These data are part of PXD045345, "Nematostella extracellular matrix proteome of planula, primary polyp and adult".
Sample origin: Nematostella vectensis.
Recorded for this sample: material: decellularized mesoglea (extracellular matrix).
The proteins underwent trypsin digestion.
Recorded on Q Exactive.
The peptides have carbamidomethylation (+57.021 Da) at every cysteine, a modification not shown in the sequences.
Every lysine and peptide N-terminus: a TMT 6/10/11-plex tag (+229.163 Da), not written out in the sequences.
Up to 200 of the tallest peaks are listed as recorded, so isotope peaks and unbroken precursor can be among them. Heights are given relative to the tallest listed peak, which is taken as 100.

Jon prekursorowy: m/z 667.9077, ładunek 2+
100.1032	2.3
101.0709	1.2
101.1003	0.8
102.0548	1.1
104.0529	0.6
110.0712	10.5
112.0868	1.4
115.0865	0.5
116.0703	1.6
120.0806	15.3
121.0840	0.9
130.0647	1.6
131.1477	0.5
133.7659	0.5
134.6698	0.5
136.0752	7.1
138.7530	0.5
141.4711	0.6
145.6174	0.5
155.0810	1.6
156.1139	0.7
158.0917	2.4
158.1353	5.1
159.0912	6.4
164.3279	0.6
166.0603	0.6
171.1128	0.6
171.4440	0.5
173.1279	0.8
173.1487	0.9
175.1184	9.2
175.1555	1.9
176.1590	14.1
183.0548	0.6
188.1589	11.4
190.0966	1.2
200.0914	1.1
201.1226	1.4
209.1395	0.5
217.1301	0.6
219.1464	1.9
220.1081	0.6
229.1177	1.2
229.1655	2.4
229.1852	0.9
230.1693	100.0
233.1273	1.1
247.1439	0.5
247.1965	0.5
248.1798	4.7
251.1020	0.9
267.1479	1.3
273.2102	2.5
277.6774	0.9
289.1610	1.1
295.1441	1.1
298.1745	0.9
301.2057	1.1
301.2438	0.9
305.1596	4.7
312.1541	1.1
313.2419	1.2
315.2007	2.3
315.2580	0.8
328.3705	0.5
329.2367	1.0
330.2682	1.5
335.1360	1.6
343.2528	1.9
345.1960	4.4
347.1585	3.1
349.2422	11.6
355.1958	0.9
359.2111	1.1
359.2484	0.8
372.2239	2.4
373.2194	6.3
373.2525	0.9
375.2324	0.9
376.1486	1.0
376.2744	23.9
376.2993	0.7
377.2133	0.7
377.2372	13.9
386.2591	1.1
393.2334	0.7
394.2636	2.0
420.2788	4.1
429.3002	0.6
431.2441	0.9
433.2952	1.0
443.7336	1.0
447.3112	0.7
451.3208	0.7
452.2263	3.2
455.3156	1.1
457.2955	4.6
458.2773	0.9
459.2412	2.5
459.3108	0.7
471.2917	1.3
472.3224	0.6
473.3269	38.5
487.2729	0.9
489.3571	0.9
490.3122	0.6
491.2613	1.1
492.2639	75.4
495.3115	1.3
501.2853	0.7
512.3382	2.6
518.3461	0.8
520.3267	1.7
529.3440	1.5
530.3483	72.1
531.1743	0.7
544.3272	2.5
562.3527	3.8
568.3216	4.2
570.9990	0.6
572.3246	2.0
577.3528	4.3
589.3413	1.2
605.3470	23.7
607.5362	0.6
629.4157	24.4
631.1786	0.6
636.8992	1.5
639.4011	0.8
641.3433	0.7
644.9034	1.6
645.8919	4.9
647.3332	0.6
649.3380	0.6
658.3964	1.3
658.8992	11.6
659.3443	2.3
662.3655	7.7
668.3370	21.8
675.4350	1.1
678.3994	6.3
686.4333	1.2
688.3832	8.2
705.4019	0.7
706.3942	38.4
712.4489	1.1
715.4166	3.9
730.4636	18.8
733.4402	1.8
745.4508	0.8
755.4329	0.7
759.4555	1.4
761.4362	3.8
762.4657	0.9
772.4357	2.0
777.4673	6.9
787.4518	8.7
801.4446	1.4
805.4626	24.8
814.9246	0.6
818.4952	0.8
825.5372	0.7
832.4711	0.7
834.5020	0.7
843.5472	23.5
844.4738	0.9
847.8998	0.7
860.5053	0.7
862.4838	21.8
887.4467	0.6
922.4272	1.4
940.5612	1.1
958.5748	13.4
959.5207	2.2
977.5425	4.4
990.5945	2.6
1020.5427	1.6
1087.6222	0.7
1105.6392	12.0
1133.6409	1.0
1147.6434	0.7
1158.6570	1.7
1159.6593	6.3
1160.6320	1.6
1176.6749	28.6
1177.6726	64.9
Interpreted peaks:
376.2744 y1 +K
473.3269 y2 +P
530.3483 y3 +G
629.4157 y4 +V
730.4636 y5 +T
843.5472 y6 +L
958.5748 y7 +D
377.2372 b1 +F
492.2639 b2 +D
605.3470 b3 +L
706.3942 b4 +T
805.4626 b5 +V
862.4838 b6 +G
359.2484 y1-NH3
455.3156 y2-H2O
512.3382 y3-H2O
712.4489 y5-H2O
825.5372 y6-H2O
940.5612 y7-H2O
688.3832 b4-H2O
787.4518 b5-H2O
844.4738 b6-H2O
349.2422 a1
577.3528 a3
678.3994 a4
777.4673 a5
658.8992 parent-H2O++
155.0810 internal-GP
173.1279 internal-TV-CO
201.1226 internal-TV
229.1177 internal-DL
355.1958 internal-TVGP
120.0806 imm(F)
230.1693 cleaved tag
131.1477 tag reporter
121.0840 imm(F) isotope
Proposed peptide: FDLTVGPK
ID confidence: near certain, 99%
PTMs: only the fixed ones | Theoretical neutral mass: 1333.8011 Da | Matched intensity: 60%